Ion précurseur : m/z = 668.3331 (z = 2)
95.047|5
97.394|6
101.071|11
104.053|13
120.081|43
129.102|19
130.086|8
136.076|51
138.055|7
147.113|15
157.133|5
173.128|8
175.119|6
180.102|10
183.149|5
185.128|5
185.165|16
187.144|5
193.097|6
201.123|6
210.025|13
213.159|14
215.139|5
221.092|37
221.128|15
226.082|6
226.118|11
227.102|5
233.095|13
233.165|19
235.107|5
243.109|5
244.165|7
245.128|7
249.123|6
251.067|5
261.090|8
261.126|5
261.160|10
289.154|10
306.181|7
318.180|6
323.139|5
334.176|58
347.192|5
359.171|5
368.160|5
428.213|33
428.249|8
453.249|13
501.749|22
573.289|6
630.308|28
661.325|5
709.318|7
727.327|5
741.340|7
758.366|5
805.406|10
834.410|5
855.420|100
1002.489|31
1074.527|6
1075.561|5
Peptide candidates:
* YGIFPQGPEAEK, probability 99%
Modified residues: none
Molecular formula: C62H90N14O19
Precursor error: +0.7 ppm
Explained peaks: 101.071: imm Q; 120.081: imm F; 129.102: y_1-H2O; 130.086: y_1-NH3; 136.076: imm Y; 147.113: y_1; 193.097: a_2; 221.092: b_2; 226.118: int(PQ); 227.102: int(PE); 233.165: int(IF-CO); 245.128: int(FP); 261.160: int(IF); 306.181: a_3; 318.180: int(GIF); 334.176: b_3; 347.192: y_3; 428.213: y_8 2+; 501.749: y_9 2+; 573.289: y_5; 630.308: y_6; 741.340: y_7-NH3; 758.366: y_7; 855.420: y_8; 1002.489: y_9

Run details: The sample is from Porites lobata. Recorded for this sample: material: coral fragment; extract: host S9 post-mitochondrial protein fraction, tryptic digest. Proteins were cut into peptides with trypsin. The spectra come from Q Exactive, and fragmentation was by HCD.